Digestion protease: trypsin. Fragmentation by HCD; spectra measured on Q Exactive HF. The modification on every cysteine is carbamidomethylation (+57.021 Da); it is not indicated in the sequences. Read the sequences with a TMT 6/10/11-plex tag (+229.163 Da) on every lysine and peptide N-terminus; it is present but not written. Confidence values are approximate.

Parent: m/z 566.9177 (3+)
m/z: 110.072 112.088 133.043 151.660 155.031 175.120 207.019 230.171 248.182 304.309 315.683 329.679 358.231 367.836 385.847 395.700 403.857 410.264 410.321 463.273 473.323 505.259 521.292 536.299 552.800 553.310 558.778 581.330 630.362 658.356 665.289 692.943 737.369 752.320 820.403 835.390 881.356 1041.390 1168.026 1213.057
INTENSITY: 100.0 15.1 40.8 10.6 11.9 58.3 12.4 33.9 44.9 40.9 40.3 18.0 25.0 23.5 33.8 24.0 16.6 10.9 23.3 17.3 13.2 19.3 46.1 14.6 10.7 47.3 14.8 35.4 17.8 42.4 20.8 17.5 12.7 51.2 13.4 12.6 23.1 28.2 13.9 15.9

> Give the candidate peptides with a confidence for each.
QYHCESCGICR [high]

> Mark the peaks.
175.120,y(1)
505.259,y(4)
665.289,y(5)
752.320,y(6)
881.356,y(7)
1041.390,y(8)
358.231,b(1)
521.292,b(2)
658.356,b(3)
329.679,b(3) 2+
630.362,a(3)
110.072,H immonium
112.088,R-NH3 immonium
133.043,C(cam) immonium
230.171,intact tag